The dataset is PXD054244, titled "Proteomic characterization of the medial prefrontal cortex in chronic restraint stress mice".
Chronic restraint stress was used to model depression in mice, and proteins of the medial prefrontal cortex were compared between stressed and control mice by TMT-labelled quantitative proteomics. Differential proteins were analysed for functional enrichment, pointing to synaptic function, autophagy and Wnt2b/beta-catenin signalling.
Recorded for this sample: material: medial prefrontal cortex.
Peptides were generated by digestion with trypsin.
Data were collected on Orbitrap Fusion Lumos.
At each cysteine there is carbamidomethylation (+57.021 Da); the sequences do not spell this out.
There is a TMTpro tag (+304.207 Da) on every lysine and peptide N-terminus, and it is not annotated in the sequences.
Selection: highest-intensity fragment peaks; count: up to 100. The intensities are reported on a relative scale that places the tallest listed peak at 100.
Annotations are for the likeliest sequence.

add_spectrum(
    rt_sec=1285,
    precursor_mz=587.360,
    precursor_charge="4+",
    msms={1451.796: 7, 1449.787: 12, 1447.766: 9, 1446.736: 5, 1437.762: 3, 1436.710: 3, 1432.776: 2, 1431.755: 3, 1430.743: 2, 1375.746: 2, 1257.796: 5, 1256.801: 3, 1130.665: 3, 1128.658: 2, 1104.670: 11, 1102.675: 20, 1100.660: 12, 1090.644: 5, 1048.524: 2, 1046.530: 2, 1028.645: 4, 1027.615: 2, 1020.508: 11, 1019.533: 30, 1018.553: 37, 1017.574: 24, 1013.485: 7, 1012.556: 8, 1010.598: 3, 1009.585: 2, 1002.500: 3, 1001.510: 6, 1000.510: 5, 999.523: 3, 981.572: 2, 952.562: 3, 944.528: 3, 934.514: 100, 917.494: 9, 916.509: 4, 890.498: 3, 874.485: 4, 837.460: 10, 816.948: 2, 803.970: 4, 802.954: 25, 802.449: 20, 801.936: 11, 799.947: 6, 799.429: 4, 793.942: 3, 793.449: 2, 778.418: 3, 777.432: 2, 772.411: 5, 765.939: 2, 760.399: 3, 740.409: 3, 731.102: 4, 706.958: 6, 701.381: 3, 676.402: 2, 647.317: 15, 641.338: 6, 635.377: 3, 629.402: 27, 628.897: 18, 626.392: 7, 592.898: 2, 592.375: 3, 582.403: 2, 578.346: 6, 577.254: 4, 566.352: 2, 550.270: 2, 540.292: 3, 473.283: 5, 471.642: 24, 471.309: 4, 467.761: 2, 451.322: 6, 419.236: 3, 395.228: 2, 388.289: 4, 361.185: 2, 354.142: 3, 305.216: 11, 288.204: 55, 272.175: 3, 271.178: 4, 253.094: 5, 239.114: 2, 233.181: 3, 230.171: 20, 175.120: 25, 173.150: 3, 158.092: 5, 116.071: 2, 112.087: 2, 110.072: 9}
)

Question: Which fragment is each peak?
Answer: 934.51 = y8 | 288.20 = y2 | 175.12 = y1 | 471.64 = b4+++ | 647.32 = internal-PPVTHD | 305.22 = tag ion | 837.46 = y7 | 110.07 = imm H | 917.49 = y8-NH3 | 641.34 = y5 | 706.96 = b4++ | 158.09 = y1-NH3 | 271.18 = y2-NH3 | 916.51 = y8-H2O | 740.41 = y6 | 540.29 = y4 | 354.14 = internal-THD | 419.24 = y7++ | 676.40 = internal-KQD | 112.09 = imm R-NH3 | 467.76 = y8++ | 395.23 = internal-PPVT

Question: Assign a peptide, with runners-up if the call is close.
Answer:
1) KKQDPPVTHDLR - 0.99

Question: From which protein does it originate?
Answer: DnaJ homolog subfamily B member 1 (Dnajb1, Q9QYJ3), residues 158 to 169.